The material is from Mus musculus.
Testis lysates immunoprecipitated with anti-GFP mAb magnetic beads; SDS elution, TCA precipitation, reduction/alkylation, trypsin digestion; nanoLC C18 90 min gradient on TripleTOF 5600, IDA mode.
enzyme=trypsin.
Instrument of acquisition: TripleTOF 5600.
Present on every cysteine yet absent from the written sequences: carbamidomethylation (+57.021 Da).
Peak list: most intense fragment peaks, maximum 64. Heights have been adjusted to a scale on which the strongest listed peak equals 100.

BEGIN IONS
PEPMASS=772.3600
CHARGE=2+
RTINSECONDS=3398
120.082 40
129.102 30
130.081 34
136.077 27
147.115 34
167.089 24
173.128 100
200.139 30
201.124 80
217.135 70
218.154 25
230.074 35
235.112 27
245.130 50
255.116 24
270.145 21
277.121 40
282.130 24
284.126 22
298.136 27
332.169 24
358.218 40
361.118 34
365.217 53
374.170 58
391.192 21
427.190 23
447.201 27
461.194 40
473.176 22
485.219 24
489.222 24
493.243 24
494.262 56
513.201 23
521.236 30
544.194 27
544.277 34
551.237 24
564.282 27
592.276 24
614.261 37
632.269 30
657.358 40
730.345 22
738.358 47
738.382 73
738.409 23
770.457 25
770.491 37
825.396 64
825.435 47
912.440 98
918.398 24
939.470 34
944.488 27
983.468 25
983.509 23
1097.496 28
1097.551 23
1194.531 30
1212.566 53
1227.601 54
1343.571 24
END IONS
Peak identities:
* 147.12 = y1
* 218.15 = y2
* 365.22 = y3
* 494.26 = y4
* 738.38 = y6
* 912.44 = y8
* 983.47 = y9
* 1212.57 = y11
* 1343.57 = y12
* 201.12 = b2
* 332.17 = b3
* 632.27 = b6
* 129.10 = y1-H2O
* 200.14 = y2-H2O
* 1194.53 = y11-H2O
* 614.26 = b6-H2O
* 173.13 = a2
* 361.12 = int(MDN)
* 374.17 = int(PFE)
* 592.28 = int(PFEFA)
* 120.08 = imm(F)
Candidate: SLMDNASSPFEFAK [0.99]
PTMs: none | Calculated monoisotopic mass: 1542.7024 Da | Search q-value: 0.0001 | Organism: Mus musculus | Measured neutral mass: 1542.705 Da